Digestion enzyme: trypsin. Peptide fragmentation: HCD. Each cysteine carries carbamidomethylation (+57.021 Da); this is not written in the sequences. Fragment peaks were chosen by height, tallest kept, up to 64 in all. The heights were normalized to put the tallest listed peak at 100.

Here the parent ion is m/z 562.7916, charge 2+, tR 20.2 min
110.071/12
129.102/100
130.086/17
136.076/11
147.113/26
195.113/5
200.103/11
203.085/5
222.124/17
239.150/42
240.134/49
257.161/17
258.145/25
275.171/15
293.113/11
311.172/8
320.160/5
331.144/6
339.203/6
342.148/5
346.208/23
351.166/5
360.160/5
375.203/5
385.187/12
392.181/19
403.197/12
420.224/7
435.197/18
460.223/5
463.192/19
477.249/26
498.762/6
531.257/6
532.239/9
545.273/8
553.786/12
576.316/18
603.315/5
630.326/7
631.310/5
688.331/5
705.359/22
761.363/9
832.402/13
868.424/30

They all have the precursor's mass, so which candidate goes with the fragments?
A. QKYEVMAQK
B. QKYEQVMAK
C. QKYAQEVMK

Which one? A, QKYEVMAQK. For the b and y ions, the match counts are 10 for A, 7 for B and 6 for C.

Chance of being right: 0.99
Annotated peaks: y1-H2O = 129.102 | y1-NH3 = 130.086 | immonium Y = 136.076 | y1 = 147.113 | int AQ = 200.103 | int MA = 203.085 | b2-H2O = 239.150 | b2-NH3 = 240.134 | b2 = 257.161 | y2-NH3 = 258.145 | y2 = 275.171 | int YE = 293.113 | int MAQ = 331.144 | int EVM-H2O = 342.148 | y3 = 346.208 | int EVM = 360.160 | int YEV = 392.181 | b3-NH3 = 403.197 | b3 = 420.224 | y4-NH3 = 460.223 | y4 = 477.249 | y8++ = 498.762 | b4-H2O = 531.257 | b4-NH3 = 532.239 | p-H2O++ = 553.786 | y5 = 576.316 | b5-H2O = 630.326 | b5-NH3 = 631.310 | y6-NH3 = 688.331 | y6 = 705.359 | b6-H2O = 761.363 | b7-H2O = 832.402 | y7 = 868.424